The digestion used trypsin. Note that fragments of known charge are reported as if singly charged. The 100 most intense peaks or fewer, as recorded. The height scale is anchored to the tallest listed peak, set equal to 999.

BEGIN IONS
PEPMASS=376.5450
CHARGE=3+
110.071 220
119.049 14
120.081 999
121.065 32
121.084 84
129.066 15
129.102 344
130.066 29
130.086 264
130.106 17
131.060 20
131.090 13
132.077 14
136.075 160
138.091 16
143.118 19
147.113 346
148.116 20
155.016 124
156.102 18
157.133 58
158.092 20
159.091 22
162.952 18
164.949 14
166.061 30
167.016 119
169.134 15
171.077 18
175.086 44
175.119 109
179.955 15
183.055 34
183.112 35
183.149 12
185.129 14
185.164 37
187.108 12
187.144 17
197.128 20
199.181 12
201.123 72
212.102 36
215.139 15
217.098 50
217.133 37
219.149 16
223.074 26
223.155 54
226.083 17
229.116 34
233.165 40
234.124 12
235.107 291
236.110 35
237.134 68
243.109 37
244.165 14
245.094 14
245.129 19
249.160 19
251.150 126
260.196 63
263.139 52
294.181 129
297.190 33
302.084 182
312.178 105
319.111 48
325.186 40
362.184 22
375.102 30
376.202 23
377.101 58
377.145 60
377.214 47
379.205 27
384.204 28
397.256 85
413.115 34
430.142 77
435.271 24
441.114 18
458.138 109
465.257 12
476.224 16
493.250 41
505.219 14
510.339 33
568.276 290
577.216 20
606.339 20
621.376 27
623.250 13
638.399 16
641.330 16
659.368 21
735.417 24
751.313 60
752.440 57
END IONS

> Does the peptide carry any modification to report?
Negative.

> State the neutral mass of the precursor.
With 1.00728 as the proton mass, (m/z − 1.00728) × 3 = 1126.613 Da.

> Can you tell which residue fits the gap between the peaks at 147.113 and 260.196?
The gap is 113.083, which matches leucine or isoleucine (L/I), residue mass 113.084.

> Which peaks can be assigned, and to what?
- y1 +K, 147.113
- y2 +I, 260.196
- y3 +H, 397.256
- y4 +L, 510.339
- y5 +Q, 638.399
- y6 +N, 752.440
- b2 +ID, 229.116
- y1-H2O, 129.102
- y1-NH3, 130.086
- y5-NH3, 621.376
- y6-NH3, 735.417
- a2, 201.123
- int. DFN, 377.145
- int. NQLH, 493.250
- H immonium, 110.071
- F immonium, 120.081
- F immonium M+1, 121.084
- y1-H2O M+1, 130.106
- y1-NH3 M+1, 131.090
- y1 M+1, 148.116

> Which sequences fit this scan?
IDFNQLHIK (confidence 99%)

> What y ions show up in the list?
y1, y2, y3, y4, y5 and y6.

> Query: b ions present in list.
b2.